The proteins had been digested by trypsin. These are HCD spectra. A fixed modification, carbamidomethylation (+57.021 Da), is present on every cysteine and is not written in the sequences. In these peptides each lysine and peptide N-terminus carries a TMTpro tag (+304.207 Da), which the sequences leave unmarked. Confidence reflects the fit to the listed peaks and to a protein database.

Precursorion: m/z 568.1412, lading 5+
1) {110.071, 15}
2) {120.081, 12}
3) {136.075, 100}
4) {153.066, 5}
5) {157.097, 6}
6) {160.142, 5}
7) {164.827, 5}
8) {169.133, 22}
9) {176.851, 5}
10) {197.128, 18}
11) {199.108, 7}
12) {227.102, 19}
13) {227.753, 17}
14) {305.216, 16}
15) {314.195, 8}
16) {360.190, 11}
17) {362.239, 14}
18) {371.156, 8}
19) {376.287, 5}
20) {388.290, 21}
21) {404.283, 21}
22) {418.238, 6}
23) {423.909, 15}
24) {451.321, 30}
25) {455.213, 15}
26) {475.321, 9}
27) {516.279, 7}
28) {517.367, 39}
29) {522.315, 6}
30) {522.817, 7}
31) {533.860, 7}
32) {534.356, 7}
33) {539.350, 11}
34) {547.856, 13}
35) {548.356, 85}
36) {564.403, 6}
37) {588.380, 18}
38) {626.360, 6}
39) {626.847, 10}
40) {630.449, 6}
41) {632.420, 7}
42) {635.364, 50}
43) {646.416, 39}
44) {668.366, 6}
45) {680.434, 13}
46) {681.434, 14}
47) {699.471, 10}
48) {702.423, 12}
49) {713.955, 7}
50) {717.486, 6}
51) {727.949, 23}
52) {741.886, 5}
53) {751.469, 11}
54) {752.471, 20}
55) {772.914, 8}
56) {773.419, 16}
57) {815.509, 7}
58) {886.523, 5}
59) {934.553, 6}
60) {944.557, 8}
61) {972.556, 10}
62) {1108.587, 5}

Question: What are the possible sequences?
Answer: GISTKPVYIPEVELNHK
Estimated confidence: 99%

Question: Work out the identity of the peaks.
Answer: 136.075: imm(Y), 548.356: b5++, 635.364: y8++, 646.416: b7++, 451.321: y1, 727.949: b8++, 169.133: int PV-CO, 227.102: int PE, 588.380: y2, 197.128: int PV, 305.216: whole tag, 455.213: int PEVE, 110.071: imm(H), 423.909: y8+++, 362.239: b1, 702.423: y3, 360.190: int PVY, 539.350: b5-H2O++, 626.847: y8-NH3++, 475.321: b2, 944.557: y5, 522.817: y6++ M+1, 534.356: a3, 199.108: int PE-CO, 815.509: y4, 522.315: y6++, 626.360: y8-H2O++

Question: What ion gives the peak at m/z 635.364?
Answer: Ion: y8++. m/z: 635.364. Corresponds to the last 8 residues (PEVELNHK), charge 2+.